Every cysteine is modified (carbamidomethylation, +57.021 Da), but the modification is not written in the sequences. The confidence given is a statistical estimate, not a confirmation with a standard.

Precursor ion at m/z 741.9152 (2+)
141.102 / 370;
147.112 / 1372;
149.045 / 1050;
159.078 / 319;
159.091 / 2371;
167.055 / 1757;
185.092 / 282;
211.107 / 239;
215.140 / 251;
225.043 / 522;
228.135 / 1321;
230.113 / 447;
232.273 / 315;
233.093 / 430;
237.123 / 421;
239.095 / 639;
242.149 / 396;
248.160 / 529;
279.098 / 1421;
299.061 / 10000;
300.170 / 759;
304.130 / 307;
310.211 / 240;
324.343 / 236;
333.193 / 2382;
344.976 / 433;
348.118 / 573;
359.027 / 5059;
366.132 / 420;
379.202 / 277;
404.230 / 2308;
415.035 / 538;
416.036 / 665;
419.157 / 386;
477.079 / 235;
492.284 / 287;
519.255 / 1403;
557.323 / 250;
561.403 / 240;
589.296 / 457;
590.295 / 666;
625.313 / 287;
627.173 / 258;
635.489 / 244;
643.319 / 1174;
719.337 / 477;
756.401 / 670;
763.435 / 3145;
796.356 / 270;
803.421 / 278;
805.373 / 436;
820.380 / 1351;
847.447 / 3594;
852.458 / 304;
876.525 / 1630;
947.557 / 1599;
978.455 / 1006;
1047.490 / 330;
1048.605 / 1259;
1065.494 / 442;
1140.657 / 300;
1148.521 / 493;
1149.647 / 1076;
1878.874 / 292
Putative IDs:
  LGYTTALGTILMTK | 99%
Molecular formula: C67H115N15O20S
Calculated monoisotopic mass: 1481.8164 Da
Precursor mass error: -0.3 ppm
Backbone bonds with an ion: 9 of 13
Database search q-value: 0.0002
From protein: DNA polymerase V (CELE_K04C2.2, Q21210)
Position in protein: 62-75
Species: Caenorhabditis elegans
Measured neutral mass: 1481.816 Da
Stretches of unproven order: L1-Y3, G8-I10
Peak labels:
141.102 / 370 "none";
147.112 / 1372 "y1";
149.045 / 1050 "none";
159.078 / 319 "none";
159.091 / 2371 "none";
167.055 / 1757 "none";
185.092 / 282 "none";
211.107 / 239 "none";
215.140 / 251 "none";
225.043 / 522 "none";
228.135 / 1321 "none";
230.113 / 447 "none";
232.273 / 315 "none";
233.093 / 430 "none";
237.123 / 421 "none";
239.095 / 639 "none";
242.149 / 396 "none";
248.160 / 529 "y2";
279.098 / 1421 "none";
299.061 / 10000 "none";
300.170 / 759 "none";
304.130 / 307 "none";
310.211 / 240 "none";
324.343 / 236 "none";
333.193 / 2382 "none";
344.976 / 433 "none";
348.118 / 573 "none";
359.027 / 5059 "none";
366.132 / 420 "none";
379.202 / 277 "y3";
404.230 / 2308 "none";
415.035 / 538 "none";
416.036 / 665 "none";
419.157 / 386 "none";
477.079 / 235 "none";
492.284 / 287 "y4";
519.255 / 1403 "none";
557.323 / 250 "none";
561.403 / 240 "none";
589.296 / 457 "b6-H2O";
590.295 / 666 "none";
625.313 / 287 "none";
627.173 / 258 "none";
635.489 / 244 "none";
643.319 / 1174 "none";
719.337 / 477 "none";
756.401 / 670 "none";
763.435 / 3145 "y7";
796.356 / 270 "none";
803.421 / 278 "none";
805.373 / 436 "none";
820.380 / 1351 "none";
847.447 / 3594 "none";
852.458 / 304 "none";
876.525 / 1630 "y8";
947.557 / 1599 "y9";
978.455 / 1006 "none";
1047.490 / 330 "none";
1048.605 / 1259 "y10";
1065.494 / 442 "none";
1140.657 / 300 "none";
1148.521 / 493 "none";
1149.647 / 1076 "y11";
1878.874 / 292 "none"

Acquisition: organism=Caenorhabditis elegans. Sample conditions: material: whole worm lysate, RNA bait pulldown; time: gravid adult; medium: NGM plates with E. coli HB101. Protein digestion was performed with trypsin. Measured on Q Exactive. Where isotope peaks gave a fragment's charge, it was converted to its singly charged m/z.